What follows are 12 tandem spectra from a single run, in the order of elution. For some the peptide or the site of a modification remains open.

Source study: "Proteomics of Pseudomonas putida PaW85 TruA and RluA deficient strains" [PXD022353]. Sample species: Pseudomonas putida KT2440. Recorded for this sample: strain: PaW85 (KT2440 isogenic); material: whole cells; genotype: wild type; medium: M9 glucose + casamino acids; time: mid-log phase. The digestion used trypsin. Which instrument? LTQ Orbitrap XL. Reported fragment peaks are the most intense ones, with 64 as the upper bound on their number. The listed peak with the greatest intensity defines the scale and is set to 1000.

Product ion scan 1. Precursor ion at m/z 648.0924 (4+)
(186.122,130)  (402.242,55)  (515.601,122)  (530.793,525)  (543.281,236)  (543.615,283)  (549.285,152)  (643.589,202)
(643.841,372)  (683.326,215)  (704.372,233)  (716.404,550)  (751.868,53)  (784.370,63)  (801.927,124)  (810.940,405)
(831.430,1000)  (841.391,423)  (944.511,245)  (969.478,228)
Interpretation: WRNPETGKPELVHTLN[Deamidated]GSGLAVGR
Confidence: good
Formula: C113H181N35O35
Mass error: -2.1 ppm
Intensity explained: 80%
Species: Pseudomonas putida
Precursor neutral mass: 2588.340 Da
Fragment ions:
| m/z | ion |
|---|---|
| 186.122 | internal GK |
| 402.242 | y(4) |
| 515.601 | b(13)^3+ |
| 549.285 | b(14)^3+ |
| 643.589 | p-H2O^4+ |
| 643.841 | p-NH3^4+ |
| 683.326 | b(5) |
| 704.372 | b(12)^2+ |
| 716.404 | y(8) |
| 784.370 | b(6) |
| 801.927 | y(16)-H2O^2+ |
| 810.940 | y(16)^2+ |
| 831.430 | y(9) |
| 841.391 | b(7) |
| 944.511 | y(10) |
| 969.478 | b(8) |

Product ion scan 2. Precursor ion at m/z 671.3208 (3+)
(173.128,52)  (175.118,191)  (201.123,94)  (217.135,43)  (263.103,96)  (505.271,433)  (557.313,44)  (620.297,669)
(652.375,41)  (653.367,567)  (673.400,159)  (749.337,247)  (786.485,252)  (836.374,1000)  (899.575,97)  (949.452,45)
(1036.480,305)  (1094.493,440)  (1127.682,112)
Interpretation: FDSTVANLQSISEN[Deamidated]STAAR
Confidence: good
Formula: C83H134N24O34
Mass error: -4.4 ppm
Intensity explained: 64%
Species: Pseudomonas putida
Precursor neutral mass: 2010.941 Da
Fragment ions:
| m/z | ion |
|---|---|
| 173.128 | internal TV-CO |
| 175.118 | y(1) |
| 201.123 | internal TV |
| 263.103 | b(2) |
| 505.271 | y(5) |
| 620.297 | y(6) |
| 749.337 | y(7) |
| 836.374 | y(8) |
| 949.452 | y(9) |
| 1036.480 | y(10) |

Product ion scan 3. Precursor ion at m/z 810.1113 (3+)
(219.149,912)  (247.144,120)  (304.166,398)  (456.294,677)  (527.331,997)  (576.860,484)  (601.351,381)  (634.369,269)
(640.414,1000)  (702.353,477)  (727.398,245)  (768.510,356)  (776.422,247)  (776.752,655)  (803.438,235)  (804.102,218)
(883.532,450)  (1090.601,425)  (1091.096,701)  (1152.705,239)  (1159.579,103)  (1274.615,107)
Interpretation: VFGATDGHKFVN[Deamidated]GVLDKLAPALR isolated at M+2
Confidence: good
Formula: C111H176N30O31
Intensity explained: 89%
Species: Pseudomonas putida
Precursor neutral mass: 2427.312 Da (M+2 peak)
Fragment ions:
| m/z | ion |
|---|---|
| 219.149 | a(2) |
| 247.144 | b(2) |
| 304.166 | b(3) |
| 456.294 | y(4) |
| 527.331 | y(5) |
| 576.860 | y(11)^2+ |
| 634.369 | y(12)^2+ |
| 640.414 | y(6) |
| 727.398 | y(21)^3+ |
| 768.510 | y(7) |
| 776.422 | y(22)^3+ |
| 776.752 | y(22)^3+ iso1 |
| 803.438 | p-H2O^3+ |
| 883.532 | y(8) |
| 1090.601 | y(21)^2+ |
| 1091.096 | y(21)^2+ iso1 |
| 1152.705 | y(11) |
| 1159.579 | b(11) |
| 1274.615 | b(12) |

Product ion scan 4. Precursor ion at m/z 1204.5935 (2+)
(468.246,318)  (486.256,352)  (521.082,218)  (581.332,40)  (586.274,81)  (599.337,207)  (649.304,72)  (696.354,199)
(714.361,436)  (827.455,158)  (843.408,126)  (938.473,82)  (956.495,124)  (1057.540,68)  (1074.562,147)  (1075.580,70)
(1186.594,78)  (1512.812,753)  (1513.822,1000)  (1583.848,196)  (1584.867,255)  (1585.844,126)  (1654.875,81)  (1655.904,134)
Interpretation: MSDAPSYAAPVEIGGVIVGGTVC[Carbamidomethyl]R isolated at M+2
Confidence: tentative
Precursor neutral mass: 2407.172 Da (M+2 peak)
Fragment ions:
| m/z | ion |
|---|---|
| 649.304 | y(6) |
| 1057.540 | y(11)-NH3 |
| 1074.562 | y(11) |
| 1512.812 | y(15) |
| 1513.822 | y(15) iso1 |
| 1583.848 | y(16) |
| 1654.875 | y(17) |

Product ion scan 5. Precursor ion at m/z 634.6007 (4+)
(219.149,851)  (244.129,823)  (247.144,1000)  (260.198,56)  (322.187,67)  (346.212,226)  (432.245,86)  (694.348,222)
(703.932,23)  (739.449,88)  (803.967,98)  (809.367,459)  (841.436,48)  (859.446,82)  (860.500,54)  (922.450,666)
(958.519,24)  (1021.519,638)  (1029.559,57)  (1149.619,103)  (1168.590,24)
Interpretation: AIHGVFSFVAIDEDKRPVPVLPGA isolated at M+1
Confidence: tentative
Precursor neutral mass: 2534.374 Da (M+1 peak)
Fragment ions:
| m/z | ion |
|---|---|
| 244.129 | y(3) |
| 322.187 | b(3) |
| 841.436 | b(8)-H2O |
| 859.446 | b(8) |
| 958.519 | b(9) |
| 1029.559 | b(10) |

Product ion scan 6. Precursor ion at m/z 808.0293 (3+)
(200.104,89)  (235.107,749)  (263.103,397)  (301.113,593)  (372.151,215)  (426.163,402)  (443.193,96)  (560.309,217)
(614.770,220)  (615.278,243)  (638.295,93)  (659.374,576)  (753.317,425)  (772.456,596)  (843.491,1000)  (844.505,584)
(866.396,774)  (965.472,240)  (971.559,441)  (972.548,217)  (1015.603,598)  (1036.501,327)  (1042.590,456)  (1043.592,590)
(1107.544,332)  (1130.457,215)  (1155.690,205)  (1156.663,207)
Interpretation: DFYIDEDTWQAAVIDQYDGR isolated at M+2
Confidence: good
Formula: C108H150N26O38
Intensity explained: 34%
Species: Pseudomonas putida
Precursor neutral mass: 2421.066 Da (M+2 peak)
Fragment ions:
| m/z | ion |
|---|---|
| 235.107 | a(2) |
| 263.103 | b(2) |
| 426.163 | b(3) |
| 638.295 | y(5) |
| 753.317 | y(6) |
| 866.396 | y(7) |
| 965.472 | y(8) |
| 1036.501 | y(9) |
| 1107.544 | y(10) |

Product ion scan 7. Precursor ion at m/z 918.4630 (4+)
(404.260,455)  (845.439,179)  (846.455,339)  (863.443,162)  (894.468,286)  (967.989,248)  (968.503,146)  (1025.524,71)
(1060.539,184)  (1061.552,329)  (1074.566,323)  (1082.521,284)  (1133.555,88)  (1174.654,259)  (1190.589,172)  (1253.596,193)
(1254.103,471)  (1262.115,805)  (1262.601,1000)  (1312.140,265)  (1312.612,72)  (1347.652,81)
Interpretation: TLGYDTLVIAVGSNTN[Deamidated]DFGTLGAAQHC[Carbamidomethyl]LFLDTRK isolated at M+1
Confidence: tentative
Alternative assignments: TLGYDTLVIAVGSN[Deamidated]TNDFGTLGAAQHC[Carbamidomethyl]LFLDTRK isolated at M+1, speculative; TLGYDTLVIAVGSNTNDFGTLGAAQHC[Carbamidomethyl]LFLDTRK isolated at M+2, speculative
Either deamidation, or the instrument picked a heavier isotope.
Species: Pseudomonas putida
Precursor neutral mass: 3669.823 Da (M+1 peak)
Fragment ions for the leading candidate:
| m/z | ion |
|---|---|
| 404.260 | y(3) |
| 845.439 | b(8)-H2O |
| 863.443 | b(8) |
| 894.468 | y(16)^2+ |
| 967.989 | y(17)^2+ |
| 1025.524 | y(18)^2+ |
| 1133.555 | y(20)^2+ |
| 1190.589 | y(21)^2+ |
| 1253.596 | y(23)-H2O^2+ |
| 1254.103 | y(23)-NH3^2+ |
| 1262.601 | y(23)^2+ |
| 1312.140 | y(24)^2+ |
| 1347.652 | y(25)^2+ |

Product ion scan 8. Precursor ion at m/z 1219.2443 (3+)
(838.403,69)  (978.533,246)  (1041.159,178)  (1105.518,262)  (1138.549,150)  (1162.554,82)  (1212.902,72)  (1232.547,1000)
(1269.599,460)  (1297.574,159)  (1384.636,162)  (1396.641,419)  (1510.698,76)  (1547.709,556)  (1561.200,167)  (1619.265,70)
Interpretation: GITFDTGGISLKPGAGMDEMKYDMC[Carbamidomethyl]GAASVFGTLR isolated at M+2
Confidence: tentative
Precursor neutral mass: 3654.711 Da (M+2 peak)
Fragment ions:
| m/z | ion |
|---|---|
| 838.403 | y(15)^2+ |
| 978.533 | y(10) |
| 1138.549 | y(11) |
| 1212.902 | p-NH3^3+ |
| 1232.547 | y(23)^2+ |
| 1269.599 | y(12) |
| 1384.636 | y(13) |
| 1396.641 | y(26)^2+ |
| 1547.709 | y(14) |

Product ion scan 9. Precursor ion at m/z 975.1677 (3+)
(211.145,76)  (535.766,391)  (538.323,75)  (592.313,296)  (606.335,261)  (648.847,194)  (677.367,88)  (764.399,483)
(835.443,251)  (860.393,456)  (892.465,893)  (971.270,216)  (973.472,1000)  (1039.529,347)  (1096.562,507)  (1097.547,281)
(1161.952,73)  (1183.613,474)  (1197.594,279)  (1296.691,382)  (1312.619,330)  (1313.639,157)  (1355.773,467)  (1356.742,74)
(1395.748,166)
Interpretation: RITDVC[Carbamidomethyl]DLPLLVDVDTGFGASAFNVAR isolated at M+2
Confidence: firm
Formula: C128H205N35O41S
Intensity explained: 85%
Species: Pseudomonas putida
Precursor neutral mass: 2922.481 Da (M+2 peak)
Fragment ions:
| m/z | ion |
|---|---|
| 211.145 | internal LP |
| 535.766 | b(9)^2+ |
| 538.323 | internal PLLVD |
| 592.313 | b(10)^2+ |
| 606.335 | y(5) |
| 648.847 | b(11)^2+ |
| 677.367 | y(6) |
| 764.399 | y(7) |
| 835.443 | y(8) |
| 860.393 | b(7) |
| 892.465 | y(9) |
| 973.472 | b(8) |
| 1039.529 | y(10) |
| 1096.562 | y(11) |
| 1183.613 | b(10) |
| 1197.594 | y(12) |
| 1296.691 | b(11) |
| 1312.619 | y(13) |
| 1395.748 | b(12) |

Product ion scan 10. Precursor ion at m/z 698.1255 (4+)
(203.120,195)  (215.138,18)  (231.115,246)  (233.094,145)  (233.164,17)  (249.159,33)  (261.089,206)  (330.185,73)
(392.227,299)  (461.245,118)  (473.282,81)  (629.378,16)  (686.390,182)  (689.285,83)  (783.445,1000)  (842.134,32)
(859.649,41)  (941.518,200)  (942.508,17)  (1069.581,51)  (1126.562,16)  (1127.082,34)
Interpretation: VMVIDSIQTIFTEQLQSAPGGVAQVR isolated at M+2
Confidence: good
Formula: C122H203N33O39S
Intensity explained: 77%
Species: Pseudomonas putida
Precursor neutral mass: 2788.473 Da (M+2 peak)
Fragment ions:
| m/z | ion |
|---|---|
| 203.120 | a(2) |
| 215.138 | internal TI |
| 231.115 | b(2) |
| 330.185 | b(3) |
| 392.227 | y(8)^2+ |
| 473.282 | y(4) |
| 629.378 | y(6) |
| 686.390 | y(7) |
| 783.445 | y(8) |
| 941.518 | y(10) |
| 942.508 | y(18)-H2O^2+ |
| 1069.581 | y(11) |

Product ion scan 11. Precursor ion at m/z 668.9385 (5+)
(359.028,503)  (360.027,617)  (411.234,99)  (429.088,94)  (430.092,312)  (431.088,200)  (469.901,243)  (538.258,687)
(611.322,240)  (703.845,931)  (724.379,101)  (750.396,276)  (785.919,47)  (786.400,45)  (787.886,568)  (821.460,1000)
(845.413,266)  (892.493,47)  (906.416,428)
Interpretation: MLALAGTPLGMNFAFLDPAPDAC[Carbamidomethyl]AAPLGEHLR isolated at M+3
Confidence: tentative
Precursor neutral mass: 3339.656 Da (M+3 peak)
Fragment ions:
| m/z | ion |
|---|---|
| 411.234 | y(7)^2+ |
| 611.322 | y(5) |
| 703.845 | y(13)^2+ |
| 787.886 | y(15)^2+ |
| 821.460 | y(7) |
| 845.413 | y(16)^2+ |
| 892.493 | y(8) |

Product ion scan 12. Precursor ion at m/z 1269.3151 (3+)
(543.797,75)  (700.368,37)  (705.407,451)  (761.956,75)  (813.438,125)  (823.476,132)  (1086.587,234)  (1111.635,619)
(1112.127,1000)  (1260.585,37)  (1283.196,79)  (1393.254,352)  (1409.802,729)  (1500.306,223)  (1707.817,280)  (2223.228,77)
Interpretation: NDEDFGQTLGYWGVPSGPYVVIPLLGPSTVRDGVAK isolated at M+2
Confidence: tentative
Precursor neutral mass: 3804.923 Da (M+2 peak)
Fragment ions:
| m/z | ion |
|---|---|
| 543.797 | y(11)^2+ |
| 705.407 | y(14)^2+ |
| 761.956 | y(15)^2+ |
| 1086.587 | y(11) |
| 1111.635 | y(22)^2+ |
| 1112.127 | y(22)^2+ iso1 |
| 1409.802 | y(14) |